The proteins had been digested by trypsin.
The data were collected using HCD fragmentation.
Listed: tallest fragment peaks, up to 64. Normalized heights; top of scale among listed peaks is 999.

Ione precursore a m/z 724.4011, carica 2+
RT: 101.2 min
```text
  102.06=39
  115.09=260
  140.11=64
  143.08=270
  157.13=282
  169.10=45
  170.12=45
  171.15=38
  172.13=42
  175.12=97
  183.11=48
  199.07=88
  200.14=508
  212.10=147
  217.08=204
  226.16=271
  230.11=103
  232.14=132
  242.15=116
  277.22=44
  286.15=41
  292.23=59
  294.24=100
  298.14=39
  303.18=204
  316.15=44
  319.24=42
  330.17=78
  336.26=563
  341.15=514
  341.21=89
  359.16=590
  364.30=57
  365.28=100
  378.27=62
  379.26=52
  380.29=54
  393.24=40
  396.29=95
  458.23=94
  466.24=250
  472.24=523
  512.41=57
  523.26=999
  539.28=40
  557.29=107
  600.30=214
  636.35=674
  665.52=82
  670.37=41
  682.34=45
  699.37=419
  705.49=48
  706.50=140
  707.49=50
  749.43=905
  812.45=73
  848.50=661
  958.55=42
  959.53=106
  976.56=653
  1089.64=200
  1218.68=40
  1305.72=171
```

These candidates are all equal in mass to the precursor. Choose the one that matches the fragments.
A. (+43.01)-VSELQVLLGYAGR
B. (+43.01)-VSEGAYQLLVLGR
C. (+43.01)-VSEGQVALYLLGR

A; (+43.01)-VSELQVLLGYAGR.

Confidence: high, 99%
Peak annotations:
y1+ 175.12
y2+ 232.14
y3+ 303.18
y4+ 466.24
y5+ 523.26
y6+ 636.35
y7+ 749.43
y8+ 848.50
y9+ 976.56
y10+ 1089.64
y11+ 1218.68
y12+ 1305.72
b1+ 143.08
b2+ 230.11
b3+ 359.16
b4+ 472.24
b5+ 600.30
b6+ 699.37
b7+ 812.45
y3-NH3+ 286.15
y9-NH3+ 959.53
b2-H2O+ 212.10
b3-H2O+ 341.15
b6-NH3+ 682.34
a1+ 115.09
internal-SE-H2O 199.07
internal-SE 217.08
internal-LQ 242.15
internal-SEL 330.17
internal-SELQ 458.23
Imm-E 102.06